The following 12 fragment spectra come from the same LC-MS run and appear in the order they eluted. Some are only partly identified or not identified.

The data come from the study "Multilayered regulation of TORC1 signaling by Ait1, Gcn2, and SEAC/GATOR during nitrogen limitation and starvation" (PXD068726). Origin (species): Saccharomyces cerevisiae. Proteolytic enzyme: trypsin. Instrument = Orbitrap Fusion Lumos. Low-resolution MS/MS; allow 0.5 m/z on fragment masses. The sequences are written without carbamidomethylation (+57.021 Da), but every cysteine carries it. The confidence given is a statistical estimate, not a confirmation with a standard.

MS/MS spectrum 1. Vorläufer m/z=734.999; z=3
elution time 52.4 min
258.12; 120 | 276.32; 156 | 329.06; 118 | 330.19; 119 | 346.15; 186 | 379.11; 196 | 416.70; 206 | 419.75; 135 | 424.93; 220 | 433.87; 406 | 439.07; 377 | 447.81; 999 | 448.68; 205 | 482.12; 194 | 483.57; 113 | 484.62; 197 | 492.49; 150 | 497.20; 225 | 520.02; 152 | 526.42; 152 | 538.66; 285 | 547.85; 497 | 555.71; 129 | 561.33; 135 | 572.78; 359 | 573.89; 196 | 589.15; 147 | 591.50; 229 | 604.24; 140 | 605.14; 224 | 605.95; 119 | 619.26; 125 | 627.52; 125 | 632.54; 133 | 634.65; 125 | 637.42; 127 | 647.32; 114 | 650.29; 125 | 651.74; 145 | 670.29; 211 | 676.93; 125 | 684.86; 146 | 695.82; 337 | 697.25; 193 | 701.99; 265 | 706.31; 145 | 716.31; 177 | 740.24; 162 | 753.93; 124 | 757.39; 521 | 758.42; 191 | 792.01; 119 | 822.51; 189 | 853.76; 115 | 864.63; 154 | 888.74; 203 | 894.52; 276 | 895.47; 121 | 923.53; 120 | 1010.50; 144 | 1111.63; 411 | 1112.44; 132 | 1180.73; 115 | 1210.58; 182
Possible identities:
* RSQQGLSHVTSTGS(+79.97)SSSMER with an M+1 precursor: 50%
* RSQQGLSHVTSTGSSS(+79.97)SMER with an M+1 precursor: 15%
* RSQQGLSHVTSTGSS(+79.97)SSMER with an M+1 precursor: 10%
* RSQQGLSHVTST(+79.97)GSSSSMER with an M+1 precursor: 5%
Measured neutral mass: 2201.975 Da (M+1 peak)
Assignments, assuming the first: 447.81 b8 2+, 482.12 b4-H2O, 547.85 b10 2+, 591.50 b11 2+, 605.14 y11 2+ or y17-H2O 3+, 670.29 b6 or b13 2+, 701.99 p-H3PO4 3+, 740.24 b7-NH3, 753.93 b14 2+, 757.39 b7, 758.42 b7 M+1, 792.01 b16-H3PO4 2+, 894.52 b8, 895.47 b8 M+1

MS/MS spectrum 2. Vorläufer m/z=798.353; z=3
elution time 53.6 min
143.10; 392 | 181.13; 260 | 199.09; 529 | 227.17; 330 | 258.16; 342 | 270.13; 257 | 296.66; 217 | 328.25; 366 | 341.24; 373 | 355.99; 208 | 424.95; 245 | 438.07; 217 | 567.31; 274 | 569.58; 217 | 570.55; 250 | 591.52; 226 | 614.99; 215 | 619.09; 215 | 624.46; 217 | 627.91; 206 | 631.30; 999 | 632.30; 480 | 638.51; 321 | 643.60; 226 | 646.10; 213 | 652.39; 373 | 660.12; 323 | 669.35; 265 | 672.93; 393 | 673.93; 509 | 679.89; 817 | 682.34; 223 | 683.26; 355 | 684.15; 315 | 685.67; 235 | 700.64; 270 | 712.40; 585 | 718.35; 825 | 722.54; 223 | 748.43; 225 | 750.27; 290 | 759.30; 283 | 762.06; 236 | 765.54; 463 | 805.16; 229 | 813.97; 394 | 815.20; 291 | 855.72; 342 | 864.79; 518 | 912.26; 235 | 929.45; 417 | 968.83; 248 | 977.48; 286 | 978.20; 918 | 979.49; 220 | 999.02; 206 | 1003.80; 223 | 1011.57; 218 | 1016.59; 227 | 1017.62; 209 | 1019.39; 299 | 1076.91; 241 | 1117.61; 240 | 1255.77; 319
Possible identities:
* AADT(+79.97)PETSDAVHTEQKPEEEK with an M+1 precursor: 95%
Backbone bonds with an ion: 10 of 20
Measured neutral mass: 2392.037 Da (M+1 peak)
Assignments: 143.10 b2, 258.16 b3, 341.24 b4-H3PO4, 438.07 b5-H3PO4, 567.31 b6-H3PO4, 569.58 b11 2+, 627.91 y10 2+, 631.30 y5, 632.30 y5 M+1, 638.51 b12 2+, 652.39 y17 3+, 673.93 b19-H3PO4 3+, 679.89 b13-H2O 2+ or y18-H3PO4 3+, 759.30 y6, 765.54 p-H3PO4 3+, 813.97 y14 2+, 864.79 y15 2+, 977.48 y17 2+, 1016.59 y8, 1117.61 y9

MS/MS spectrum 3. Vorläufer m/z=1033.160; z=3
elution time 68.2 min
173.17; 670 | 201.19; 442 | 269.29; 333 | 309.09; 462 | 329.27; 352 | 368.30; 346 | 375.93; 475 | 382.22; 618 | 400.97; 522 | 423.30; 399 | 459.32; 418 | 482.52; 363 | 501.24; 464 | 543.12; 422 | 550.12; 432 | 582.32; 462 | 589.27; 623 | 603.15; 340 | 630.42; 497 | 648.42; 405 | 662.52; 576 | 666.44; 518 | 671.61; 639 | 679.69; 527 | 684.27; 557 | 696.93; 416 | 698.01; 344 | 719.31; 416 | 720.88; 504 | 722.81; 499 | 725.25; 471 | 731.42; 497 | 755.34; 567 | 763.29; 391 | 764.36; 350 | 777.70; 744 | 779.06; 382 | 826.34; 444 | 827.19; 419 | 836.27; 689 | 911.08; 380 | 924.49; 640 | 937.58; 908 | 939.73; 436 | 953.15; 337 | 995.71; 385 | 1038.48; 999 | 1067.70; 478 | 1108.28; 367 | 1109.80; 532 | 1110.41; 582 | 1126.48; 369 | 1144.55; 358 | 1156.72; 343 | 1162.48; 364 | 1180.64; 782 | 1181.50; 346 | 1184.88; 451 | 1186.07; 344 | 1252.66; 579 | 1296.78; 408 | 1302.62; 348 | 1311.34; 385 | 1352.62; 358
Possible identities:
* VTSASSTISNTSTKT(+79.97)PTTAAATTTSSNANSR with an M+1 precursor: 30%
* VTSASSTISNTS(+79.97)TKTPTTAAATTTSSNANSR with an M+1 precursor: 10%
* VTSASSTIS(+79.97)NTSTKTPTTAAATTTSSNANSR with an M+1 precursor: 10%
* VTSASSTISNT(+79.97)STKTPTTAAATTTSSNANSR with an M+1 precursor: 5%
Measured neutral mass: 3096.458 Da (M+1 peak)
Assignments, assuming the first: 173.17 a2, 201.19 b2, 648.42 y6, 755.34 y22 3+, 836.27 y8, 937.58 y9, 1038.48 y10, 1109.80 y11, 1180.64 y12, 1181.50 y12 M+1, 1352.62 y14

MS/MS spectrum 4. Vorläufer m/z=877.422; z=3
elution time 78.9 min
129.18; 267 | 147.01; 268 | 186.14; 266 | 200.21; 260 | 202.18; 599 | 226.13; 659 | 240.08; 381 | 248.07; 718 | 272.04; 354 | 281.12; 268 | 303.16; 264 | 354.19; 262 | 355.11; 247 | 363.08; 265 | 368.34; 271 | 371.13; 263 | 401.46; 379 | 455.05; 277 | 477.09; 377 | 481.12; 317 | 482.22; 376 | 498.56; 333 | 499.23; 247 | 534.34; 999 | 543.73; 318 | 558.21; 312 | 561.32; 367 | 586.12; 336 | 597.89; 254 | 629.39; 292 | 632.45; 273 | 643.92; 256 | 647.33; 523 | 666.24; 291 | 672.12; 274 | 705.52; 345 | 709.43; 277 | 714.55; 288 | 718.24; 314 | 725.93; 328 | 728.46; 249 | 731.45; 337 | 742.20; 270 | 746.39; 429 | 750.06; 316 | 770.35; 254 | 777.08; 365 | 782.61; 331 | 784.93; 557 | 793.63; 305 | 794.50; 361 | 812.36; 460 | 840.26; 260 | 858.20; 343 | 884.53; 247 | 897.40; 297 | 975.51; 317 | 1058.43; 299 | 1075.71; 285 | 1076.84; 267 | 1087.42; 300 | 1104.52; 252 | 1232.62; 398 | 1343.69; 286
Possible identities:
* TSNVNSNLSQPQQQENDVIGNDTK: 90%
Backbone bonds with an ion: 13 of 23
Measured neutral mass: 2629.244 Da
Assignments: 129.18 y1-H2O, 147.01 y1, 248.07 y2, 303.16 b3, 363.08 y3, 477.09 y4, 499.23 b5-NH3, 534.34 y5, 629.39 y6-H2O, 647.33 y6, 728.46 y7-H2O, 746.39 y7, 793.63 y14 2+, 812.36 b8-H2O, 975.51 y9, 1058.43 y19 2+, 1087.42 y10-NH3, 1104.52 y10, 1232.62 y11, 1343.69 y12-NH3

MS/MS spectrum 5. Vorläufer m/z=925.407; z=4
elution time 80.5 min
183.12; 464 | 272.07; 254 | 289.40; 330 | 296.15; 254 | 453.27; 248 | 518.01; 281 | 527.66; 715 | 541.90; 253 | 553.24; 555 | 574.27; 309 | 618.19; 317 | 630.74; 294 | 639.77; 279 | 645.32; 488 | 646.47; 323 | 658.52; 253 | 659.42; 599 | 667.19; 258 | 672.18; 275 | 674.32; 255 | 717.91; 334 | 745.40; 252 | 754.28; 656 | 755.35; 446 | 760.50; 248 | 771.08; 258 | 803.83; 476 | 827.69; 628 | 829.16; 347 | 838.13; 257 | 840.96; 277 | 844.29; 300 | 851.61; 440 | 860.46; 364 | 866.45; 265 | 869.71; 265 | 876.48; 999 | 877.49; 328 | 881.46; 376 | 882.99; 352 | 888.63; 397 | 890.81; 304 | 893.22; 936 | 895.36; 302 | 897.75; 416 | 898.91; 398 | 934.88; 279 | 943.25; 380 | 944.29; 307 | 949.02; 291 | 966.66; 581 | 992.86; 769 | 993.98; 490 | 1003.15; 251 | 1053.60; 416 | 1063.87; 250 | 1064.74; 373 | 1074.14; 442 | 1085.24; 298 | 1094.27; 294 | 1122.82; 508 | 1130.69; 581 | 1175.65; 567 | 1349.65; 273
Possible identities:
* AEGSHANSPDSS(+79.97)NSN(+0.98)GTTPISTKDSSSQLDNELNR: 30%
* AEGSHANSPDSSNSNGTTPIS(+79.97)TKDSSSQLDNELNR with an M+1 precursor: 25%
* AEGSHANSPDSSNSNGTTPISTKDS(+79.97)SSQLDNELNR with an M+1 precursor: 10%
* AEGSHANSPDSSNSNGTTPIST(+79.97)KDSSSQLDNELNR with an M+1 precursor: 10%
Measured neutral mass: 3697.599 Da
Assignments, assuming the first: 272.07 y2-NH3, 289.40 y2, 553.24 b6, 645.32 y5, 667.19 b7, 754.28 b8, 760.50 y6, 851.61 b9, 882.99 y24 3+, 966.66 b10, 1003.15 y18 2+, 1053.60 y19 2+ or b11, 1175.65 y10, 1349.65 b27 2+

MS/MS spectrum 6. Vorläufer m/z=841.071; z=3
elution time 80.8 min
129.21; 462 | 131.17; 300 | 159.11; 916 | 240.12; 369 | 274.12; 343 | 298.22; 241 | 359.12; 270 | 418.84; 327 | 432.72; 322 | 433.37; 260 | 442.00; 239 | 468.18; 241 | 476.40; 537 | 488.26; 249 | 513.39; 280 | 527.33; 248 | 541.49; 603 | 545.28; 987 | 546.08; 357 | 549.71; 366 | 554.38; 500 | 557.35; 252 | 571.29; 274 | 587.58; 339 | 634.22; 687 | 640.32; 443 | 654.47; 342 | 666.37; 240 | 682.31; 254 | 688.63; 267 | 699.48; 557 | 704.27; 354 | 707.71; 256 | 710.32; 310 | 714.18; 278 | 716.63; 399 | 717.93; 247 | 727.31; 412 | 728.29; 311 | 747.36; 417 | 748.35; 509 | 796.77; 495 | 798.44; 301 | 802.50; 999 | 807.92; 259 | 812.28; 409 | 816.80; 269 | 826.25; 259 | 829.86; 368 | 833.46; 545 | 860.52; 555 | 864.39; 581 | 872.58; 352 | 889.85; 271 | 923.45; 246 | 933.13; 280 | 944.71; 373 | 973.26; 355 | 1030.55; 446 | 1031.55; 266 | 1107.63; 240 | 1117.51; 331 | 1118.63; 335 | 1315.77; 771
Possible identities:
* RTAPDVSHSSS(+79.97)PTSGILIEENSR with an M+1 precursor: 75%
* RTAPDVSHSS(+79.97)SPTSGILIEENSR with an M+1 precursor: 15%
* RTAPDVSHS(+79.97)SSPTSGILIEENSR with an M+1 precursor: 5%
Measured neutral mass: 2520.191 Da (M+1 peak)
Assignments, assuming the first: 129.21 a1, 359.12 y3-NH3, 432.72 b8 2+, 476.40 b9 2+, 488.26 y4-NH3, 554.38 b11-H3PO4 2+ or b16 3+, 634.22 y5, 640.32 b6, 727.31 b7, 747.36 y6, 860.52 y7, 864.39 b8, 923.45 a9, 1030.55 y9, 1031.55 y9 M+1, 1107.63 b11-H3PO4, 1117.51 y10, 1315.77 y12

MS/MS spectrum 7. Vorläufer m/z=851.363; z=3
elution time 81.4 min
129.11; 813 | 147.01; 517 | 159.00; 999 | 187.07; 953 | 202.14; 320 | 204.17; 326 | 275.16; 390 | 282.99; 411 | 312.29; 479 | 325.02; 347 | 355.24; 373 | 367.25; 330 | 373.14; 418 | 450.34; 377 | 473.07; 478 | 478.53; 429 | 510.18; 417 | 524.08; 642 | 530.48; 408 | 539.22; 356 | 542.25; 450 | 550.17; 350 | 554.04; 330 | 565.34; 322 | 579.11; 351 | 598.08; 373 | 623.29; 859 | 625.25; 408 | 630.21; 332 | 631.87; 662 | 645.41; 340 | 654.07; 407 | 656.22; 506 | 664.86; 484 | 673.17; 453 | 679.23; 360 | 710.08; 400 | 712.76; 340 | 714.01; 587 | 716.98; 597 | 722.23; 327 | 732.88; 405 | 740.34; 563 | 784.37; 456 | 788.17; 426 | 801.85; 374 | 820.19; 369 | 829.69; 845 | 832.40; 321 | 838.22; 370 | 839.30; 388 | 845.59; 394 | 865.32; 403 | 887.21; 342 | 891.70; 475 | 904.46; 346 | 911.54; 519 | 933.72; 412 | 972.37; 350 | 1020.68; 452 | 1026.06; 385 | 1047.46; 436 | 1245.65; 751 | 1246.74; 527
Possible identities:
* DAQGEES(+79.97)TINT(+79.97)PTGDESGEVVKK with an M+1 precursor: 45%
* DAQGEEST(+79.97)INT(+79.97)PTGDESGEVVKK with an M+1 precursor: 40%
Measured neutral mass: 2551.067 Da (M+1 peak)
Assignments, assuming the first: 147.01 y1, 159.00 a2, 187.07 b2, 275.16 y2, 623.29 y12 2+, 630.21 b6, 654.07 b11 2+, 714.01 y13 2+, 1026.06 y18 2+, 1047.46 y10, 1245.65 y12, 1246.74 y12 M+1

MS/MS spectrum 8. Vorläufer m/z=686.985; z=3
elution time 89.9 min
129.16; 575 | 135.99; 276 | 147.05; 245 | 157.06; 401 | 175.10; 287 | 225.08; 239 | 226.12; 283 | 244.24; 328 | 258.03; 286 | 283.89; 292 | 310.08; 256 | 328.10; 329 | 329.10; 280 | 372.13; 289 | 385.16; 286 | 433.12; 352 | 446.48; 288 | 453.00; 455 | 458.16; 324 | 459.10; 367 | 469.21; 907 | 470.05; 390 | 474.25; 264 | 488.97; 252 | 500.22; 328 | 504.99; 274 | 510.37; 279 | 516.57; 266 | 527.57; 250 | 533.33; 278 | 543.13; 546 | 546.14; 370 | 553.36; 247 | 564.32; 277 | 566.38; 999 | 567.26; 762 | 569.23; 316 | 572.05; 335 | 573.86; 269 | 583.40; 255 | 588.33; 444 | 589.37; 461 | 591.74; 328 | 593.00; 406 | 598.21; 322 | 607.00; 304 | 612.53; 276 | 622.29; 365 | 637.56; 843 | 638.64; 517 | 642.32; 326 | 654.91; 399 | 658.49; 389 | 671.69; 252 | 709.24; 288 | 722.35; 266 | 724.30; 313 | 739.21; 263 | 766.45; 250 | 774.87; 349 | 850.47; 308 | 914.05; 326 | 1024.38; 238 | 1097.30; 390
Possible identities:
* SSTAAKS(+79.97)AES(+79.97)DILAPPPQK with an M+1 precursor: 40%
* SS(+79.97)T(+79.97)AAKSAESDILAPPPQK with an M+1 precursor: 15%
* S(+79.97)ST(+79.97)AAKSAESDILAPPPQK with an M+1 precursor: 10%
* SST(+79.97)AAKS(+79.97)AESDILAPPPQK with an M+1 precursor: 10%
Measured neutral mass: 2057.933 Da (M+1 peak)
Assignments, assuming the first: 129.16 y1-H2O, 147.05 y1 or a2, 175.10 b2, 258.03 b3-H2O or y2-NH3, 283.89 y5 2+, 372.13 y3, 469.21 y4, 470.05 y4 M+1, 546.14 b6, 564.32 y10-H2O 2+, 566.38 y5, 598.21 b11 2+, 637.56 y6 or y11 2+, 654.91 b12 2+, 766.45 b8-H2O

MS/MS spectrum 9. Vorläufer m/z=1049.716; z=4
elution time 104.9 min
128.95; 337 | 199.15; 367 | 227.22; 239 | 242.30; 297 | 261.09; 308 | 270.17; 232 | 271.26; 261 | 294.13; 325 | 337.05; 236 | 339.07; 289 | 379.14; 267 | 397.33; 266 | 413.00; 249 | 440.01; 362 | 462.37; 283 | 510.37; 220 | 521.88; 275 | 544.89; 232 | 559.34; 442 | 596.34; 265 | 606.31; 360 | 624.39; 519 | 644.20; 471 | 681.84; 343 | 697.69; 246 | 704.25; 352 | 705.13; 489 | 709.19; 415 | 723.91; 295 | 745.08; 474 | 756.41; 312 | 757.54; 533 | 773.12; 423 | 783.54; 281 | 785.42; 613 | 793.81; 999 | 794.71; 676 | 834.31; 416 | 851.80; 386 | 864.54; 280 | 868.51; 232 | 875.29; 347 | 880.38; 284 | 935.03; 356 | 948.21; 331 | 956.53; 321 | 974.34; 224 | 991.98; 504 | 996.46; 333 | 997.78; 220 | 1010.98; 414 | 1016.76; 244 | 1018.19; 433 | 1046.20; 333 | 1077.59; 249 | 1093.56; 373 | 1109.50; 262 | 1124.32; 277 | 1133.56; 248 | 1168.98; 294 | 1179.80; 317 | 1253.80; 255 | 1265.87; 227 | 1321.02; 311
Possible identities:
* RLST(+79.97)PSPEQDQEGDFDEEDDDDKFSVSTSTPTPTITK with an M+1 precursor: 35%
* RLSTPS(+79.97)PEQDQEGDFDEEDDDDKFSVSTSTPTPTITK with an M+1 precursor: 25%
* RLS(+79.97)TPSPEQDQEGDFDEEDDDDKFSVSTSTPTPTITK with an M+1 precursor: 20%
Measured neutral mass: 4194.835 Da (M+1 peak)
Assignments, assuming the first: 128.95 a1 or y1-H2O, 242.30 a2, 270.17 b2, 339.07 b3-H2O, 379.14 y7 2+, 462.37 y4, 559.34 y5, 596.34 b10 2+, 624.39 b6-H3PO4, 704.25 b13-H3PO4 2+ or b6-H2O, 757.54 y7, 1093.56 b10-H3PO4, 1133.56 y11

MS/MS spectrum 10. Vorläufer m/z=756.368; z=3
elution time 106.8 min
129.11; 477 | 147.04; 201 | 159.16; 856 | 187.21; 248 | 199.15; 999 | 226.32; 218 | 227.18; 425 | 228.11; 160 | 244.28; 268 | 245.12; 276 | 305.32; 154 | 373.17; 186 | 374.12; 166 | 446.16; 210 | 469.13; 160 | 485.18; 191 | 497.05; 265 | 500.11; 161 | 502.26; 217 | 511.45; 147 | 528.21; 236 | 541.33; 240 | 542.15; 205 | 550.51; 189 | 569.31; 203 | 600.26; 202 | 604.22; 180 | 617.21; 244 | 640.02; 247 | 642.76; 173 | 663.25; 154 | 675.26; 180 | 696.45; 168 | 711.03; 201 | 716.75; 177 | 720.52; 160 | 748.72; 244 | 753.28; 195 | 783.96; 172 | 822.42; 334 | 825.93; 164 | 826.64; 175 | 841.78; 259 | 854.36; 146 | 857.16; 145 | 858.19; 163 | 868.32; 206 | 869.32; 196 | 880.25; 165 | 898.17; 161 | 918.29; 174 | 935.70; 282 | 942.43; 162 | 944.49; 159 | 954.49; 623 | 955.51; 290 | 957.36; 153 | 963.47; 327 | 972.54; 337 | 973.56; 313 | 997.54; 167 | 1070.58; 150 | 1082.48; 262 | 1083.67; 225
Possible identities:
* LLNEEEDLIKPDDIS(+79.97)SAGTK: 80%
Measured neutral mass: 2266.082 Da
Assignments: 129.11 y1-H2O, 147.04 y1, 199.15 a2, 227.18 b2, 305.32 y3, 600.26 y11 2+ or y16 3+, 858.19 y8, 1070.58 y10

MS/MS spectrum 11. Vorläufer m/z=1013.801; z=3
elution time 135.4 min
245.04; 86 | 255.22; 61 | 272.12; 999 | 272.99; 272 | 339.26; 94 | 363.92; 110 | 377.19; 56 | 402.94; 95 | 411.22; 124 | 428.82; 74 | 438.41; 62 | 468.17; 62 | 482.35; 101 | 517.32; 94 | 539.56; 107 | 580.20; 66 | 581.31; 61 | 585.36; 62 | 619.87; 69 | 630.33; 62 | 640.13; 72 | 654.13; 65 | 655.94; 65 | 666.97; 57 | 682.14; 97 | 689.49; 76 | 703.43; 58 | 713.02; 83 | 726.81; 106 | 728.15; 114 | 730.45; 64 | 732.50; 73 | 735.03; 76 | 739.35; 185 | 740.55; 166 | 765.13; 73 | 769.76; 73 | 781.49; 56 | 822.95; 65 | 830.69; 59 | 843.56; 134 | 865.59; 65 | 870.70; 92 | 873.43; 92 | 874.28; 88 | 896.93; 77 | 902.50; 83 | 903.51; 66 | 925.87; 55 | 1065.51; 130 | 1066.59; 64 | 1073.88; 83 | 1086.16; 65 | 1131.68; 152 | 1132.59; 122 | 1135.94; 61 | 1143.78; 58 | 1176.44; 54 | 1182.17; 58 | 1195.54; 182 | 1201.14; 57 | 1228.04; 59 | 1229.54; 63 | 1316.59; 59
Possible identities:
* RLS(+79.97)SLSEFNDPFSNAEVYYGPPTDPR with an M+1 precursor: 30%
* RLSSLS(+79.97)EFNDPFSNAEVYYGPPTDPR with an M+1 precursor: 25%
* RLSS(+79.97)LSEFNDPFSNAEVYYGPPTDPR with an M+1 precursor: 25%
* RLSSLSEFNDPFS(+79.97)NAEVYYGPPTDPR with an M+1 precursor: 10%
Measured neutral mass: 3038.381 Da (M+1 peak)
Assignments, assuming the first: 272.12 y2, 339.26 b3-H3PO4, 585.36 y5, 682.14 y6, 739.35 y7, 873.43 b15 2+, 902.50 y8, 1065.51 y9, 1066.59 y9 M+1, 1131.68 b10-H3PO4, 1132.59 b10-H3PO4 M+1, 1229.54 b10

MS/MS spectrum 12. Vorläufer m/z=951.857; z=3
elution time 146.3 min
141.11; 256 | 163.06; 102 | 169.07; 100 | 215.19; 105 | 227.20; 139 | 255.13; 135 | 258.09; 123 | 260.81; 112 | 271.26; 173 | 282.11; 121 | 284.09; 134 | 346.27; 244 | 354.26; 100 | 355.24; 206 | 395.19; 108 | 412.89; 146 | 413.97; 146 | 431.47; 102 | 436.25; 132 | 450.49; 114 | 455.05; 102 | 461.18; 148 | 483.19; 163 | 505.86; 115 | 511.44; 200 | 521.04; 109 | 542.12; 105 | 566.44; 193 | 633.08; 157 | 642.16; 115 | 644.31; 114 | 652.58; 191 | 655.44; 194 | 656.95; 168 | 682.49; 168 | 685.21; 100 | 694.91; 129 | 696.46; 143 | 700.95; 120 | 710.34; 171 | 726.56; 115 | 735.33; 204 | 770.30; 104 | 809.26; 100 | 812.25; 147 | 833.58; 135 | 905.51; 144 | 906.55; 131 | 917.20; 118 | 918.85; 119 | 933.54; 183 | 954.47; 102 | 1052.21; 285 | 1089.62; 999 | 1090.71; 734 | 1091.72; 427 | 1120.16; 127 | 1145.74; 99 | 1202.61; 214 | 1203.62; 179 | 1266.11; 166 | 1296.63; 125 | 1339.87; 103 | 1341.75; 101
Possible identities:
* FLPAADALLEM(+15.99)IVLHLPSPVTAQAYR with an M+1 precursor: 35%
* FLPAADALLEM(+15.99)IVLHLPSPVTAQ(+0.98)AYR: 25%
Measured neutral mass: 2852.549 Da (M+1 peak)
Assignments, assuming the first: 355.24 y6 2+, 700.95 b13 2+, 905.51 y8, 1089.62 y10, 1090.71 y10 M+1, 1202.61 y11, 1203.62 y11 M+1, 1296.63 y24 2+, 1339.87 b25 2+ or y12